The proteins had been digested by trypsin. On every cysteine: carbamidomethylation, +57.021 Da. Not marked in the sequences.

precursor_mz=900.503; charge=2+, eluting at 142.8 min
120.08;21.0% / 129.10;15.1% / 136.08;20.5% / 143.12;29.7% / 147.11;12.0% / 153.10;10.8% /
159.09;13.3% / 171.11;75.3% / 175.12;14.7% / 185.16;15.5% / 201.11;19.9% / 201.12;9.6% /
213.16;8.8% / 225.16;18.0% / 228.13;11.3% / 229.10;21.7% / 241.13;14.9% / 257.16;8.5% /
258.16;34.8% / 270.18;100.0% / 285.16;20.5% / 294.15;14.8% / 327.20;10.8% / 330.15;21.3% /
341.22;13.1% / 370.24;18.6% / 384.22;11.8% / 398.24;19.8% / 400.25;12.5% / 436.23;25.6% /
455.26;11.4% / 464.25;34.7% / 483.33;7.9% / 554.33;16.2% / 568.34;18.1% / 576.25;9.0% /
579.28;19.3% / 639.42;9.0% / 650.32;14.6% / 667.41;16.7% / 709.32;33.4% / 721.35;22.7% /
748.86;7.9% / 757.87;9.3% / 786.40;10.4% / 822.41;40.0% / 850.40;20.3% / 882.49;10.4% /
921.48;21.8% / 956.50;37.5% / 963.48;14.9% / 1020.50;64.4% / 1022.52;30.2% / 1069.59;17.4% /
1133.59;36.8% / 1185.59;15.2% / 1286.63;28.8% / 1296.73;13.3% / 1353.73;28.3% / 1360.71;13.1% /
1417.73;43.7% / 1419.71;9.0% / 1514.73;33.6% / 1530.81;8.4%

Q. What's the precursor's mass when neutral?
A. The calculation (m/z − 1.00728) × 2 returns 1798.991 Da.

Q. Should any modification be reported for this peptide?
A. Yes, it is modified: deamidation on N15 and oxidation on M18.

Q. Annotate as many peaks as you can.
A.
ion	m/z
y1-H2O	129.10
a2	143.12
y1	147.11
b2-H2O	153.10
b2	171.11
int VI-CO	185.16
int VI	213.16
int IGG	228.13
b3	270.18
int IGGG	285.16
y2	294.15
int VIGG	327.20
int GGLL	341.22
y4-CH4SO	400.25
y4	464.25
b7	554.33
y5	579.28
a8	639.42
y6	650.32
b8	667.41
y7	721.35
y8-CH4SO	786.40
y8	850.40
y10-CH4SO	956.50
y9	963.48
y10	1020.50
y11-CH4SO	1069.59
y11	1133.59
y15-CH4SO	1353.73
y14	1360.71
y15	1417.73
y16	1530.81

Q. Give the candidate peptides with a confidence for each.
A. AVVIGGGLLGLEAAN(+0.98)GLM(+15.99)K
Chance of being right: 99%

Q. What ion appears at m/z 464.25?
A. m/z 464.25: y4, the last 4 residues (GLMK), charge 1+.

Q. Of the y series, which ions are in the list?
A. y1, y2, y4, y5, y6, y7, y8, y9, y10, y11, y14, y15 and y16.